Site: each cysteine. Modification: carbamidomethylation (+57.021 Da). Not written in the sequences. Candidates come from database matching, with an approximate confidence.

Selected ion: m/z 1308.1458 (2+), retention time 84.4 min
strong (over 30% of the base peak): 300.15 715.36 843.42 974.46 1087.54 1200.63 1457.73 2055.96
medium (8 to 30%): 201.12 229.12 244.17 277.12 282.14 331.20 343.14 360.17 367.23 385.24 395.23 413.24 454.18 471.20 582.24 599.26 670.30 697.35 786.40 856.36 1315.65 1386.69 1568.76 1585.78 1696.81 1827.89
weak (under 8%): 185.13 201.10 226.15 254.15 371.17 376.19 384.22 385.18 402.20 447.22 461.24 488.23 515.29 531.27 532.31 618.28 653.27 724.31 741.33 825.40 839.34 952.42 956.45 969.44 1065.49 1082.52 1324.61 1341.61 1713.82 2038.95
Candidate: EVALFPMNQQAADLLMGAP[Oxidation]SEAAPK
Confidence: high, 85%
Also possible: EVALFPMNQQAADLLMGAPSEAAP[Oxidation]K (very low, 10%)
PTMs: oxidation on P19; Elemental formula: C114H183N29O37S2; Monoisotopic mass: 2614.2771 Da; Mass error: -0.0 ppm; Neutral mass: 2614.277 Da
Peak labels (best match): 715.36 -> y7 | 843.42 -> y9 | 300.15 -> b3 | 974.46 -> y10 | 1087.54 -> y11 | 1200.63 -> y12 | 1457.73 -> y15 | 1386.69 -> y14 | 1315.65 -> y13 | 244.17 -> y2 | 413.24 -> b4 | 282.14 -> b3-H2O | 599.26 -> internal PMNQQ | 786.40 -> y8 | 471.20 -> internal PMNQ | 343.14 -> internal PMN | 229.12 -> b2 | 1585.78 -> y16 | 395.23 -> b4-H2O | 385.24 -> a4 | 670.30 -> internal PMNQQA | 1568.76 -> y16-NH3 | 201.12 -> a2 | 697.35 -> y7-H2O | 1827.89 -> y18 | 1696.81 -> y17-NH3 | 185.13 -> internal AL | 515.29 -> y5 | 2038.95 -> y20-NH3 | 226.15 -> y2-H2O | 371.17 -> internal NQQ | 825.40 -> y9-H2O | 956.45 -> y10-H2O

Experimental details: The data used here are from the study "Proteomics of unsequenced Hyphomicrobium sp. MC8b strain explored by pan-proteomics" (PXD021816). Organism(s): Hyphomicrobium sp. MC8b. For digestion, trypsin was used. Note that the instrument was Q Exactive HF.